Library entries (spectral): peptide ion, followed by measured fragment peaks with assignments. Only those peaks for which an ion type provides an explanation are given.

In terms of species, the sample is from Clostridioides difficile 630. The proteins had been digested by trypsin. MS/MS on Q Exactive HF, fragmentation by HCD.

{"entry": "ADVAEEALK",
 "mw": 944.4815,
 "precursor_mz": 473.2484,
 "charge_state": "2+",
 "Mz": [129.103, 130.087, 143.118, 147.113, 159.077, 171.113, 173.091, 187.071, 201.087, 258.142, 260.197, 286.140, 330.130, 331.236, 401.167, 442.265, 460.278, 589.321, 660.357, 759.424, 874.452],
 "intensity": [24, 15, 10, 23, 27, 9, 5, 32, 18, 6, 16, 11, 20, 17, 26, 5, 17, 34, 100, 41, 12],
 "assignment": ["y1-H2O", "y1-NH3", "internal-VA-CO", "y1", "a2", "internal-VA", "internal-AE-CO", "b2", "internal-AE", "a3", "y2", "b3", "internal-AEE", "y3", "internal-AEEA", "y4-H2O", "y4", "y5", "y6", "y7", "y8"]}
ID confidence: high, 99%

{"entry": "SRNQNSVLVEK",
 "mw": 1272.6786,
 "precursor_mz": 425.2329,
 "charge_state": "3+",
 "Mz": [129.103, 130.087, 147.113, 185.165, 213.159, 227.114, 244.140, 258.145, 276.156, 344.161, 358.183, 375.222, 458.247, 486.243, 488.308, 587.380, 600.284, 669.309, 674.406, 687.319],
 "intensity": [67, 34, 62, 39, 33, 18, 15, 68, 59, 14, 20, 61, 16, 38, 100, 35, 35, 23, 19, 28],
 "assignment": ["y1-H2O", "y1-NH3", "y1", "internal-VL-CO", "internal-VL", "b2-NH3", "b2", "y2-H2O", "y2", "b6++", "b3", "y3", "a4", "b4", "y4", "y5", "b5", "b6-H2O", "y6", "b6"]}
ID confidence: high, 99%

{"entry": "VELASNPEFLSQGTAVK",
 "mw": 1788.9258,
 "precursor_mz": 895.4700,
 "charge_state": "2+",
 "Mz": [130.087, 147.113, 157.134, 185.129, 201.123, 227.103, 229.118, 243.134, 296.162, 314.171, 342.203, 374.171, 413.239, 475.287, 586.317, 596.299, 603.344, 614.314, 690.380, 803.458, 950.532, 1079.567, 1158.617, 1176.628, 1377.704, 1448.735],
 "intensity": [4, 11, 4, 11, 31, 14, 100, 4, 4, 8, 40, 13, 10, 16, 8, 4, 9, 4, 38, 20, 26, 8, 7, 95, 18, 4],
 "assignment": ["y1-NH3", "y1", "internal-LA-CO", "internal-LA", "a2", "internal-PE", "b2", "internal-EL", "internal-ELA-H2O", "internal-ELA", "b3", "internal-PEF", "b4", "y5", "y6-NH3", "b6-H2O", "y6", "b6", "y7", "y8", "y9", "y10", "y11-H2O", "y11", "y13", "y14"]}
ID confidence: high, 99%

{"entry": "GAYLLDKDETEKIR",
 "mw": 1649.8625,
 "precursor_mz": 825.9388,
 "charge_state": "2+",
 "Mz": [136.076, 175.119, 244.129, 249.160, 277.154, 288.204, 292.129, 377.219, 405.214, 416.299, 490.302, 509.782, 518.302, 545.340, 567.294, 623.836, 633.329, 646.389, 680.377, 761.910, 775.431, 816.930, 817.430, 876.449, 890.457, 1018.552, 1115.568, 1116.554, 1133.581, 1229.641, 1246.665, 1359.755],
 "intensity": [99, 21, 4, 9, 8, 5, 100, 21, 38, 13, 8, 13, 6, 4, 12, 23, 4, 15, 26, 19, 28, 12, 13, 6, 54, 58, 3, 7, 94, 3, 74, 16],
 "assignment": ["imm. Y", "y1", "internal-DK", "internal-YL-CO", "internal-YL", "y2", "b3", "a4", "b4", "y3", "a5", "y8++", "b5", "y4", "y9++", "y10++", "b6", "y5", "y11++", "y12++", "y6", "precursor-H2O++", "precursor-NH3++", "b8", "y7", "y8", "y9-H2O", "y9-NH3", "y9", "y10-NH3", "y10", "y11"]}
ID confidence: high, 99%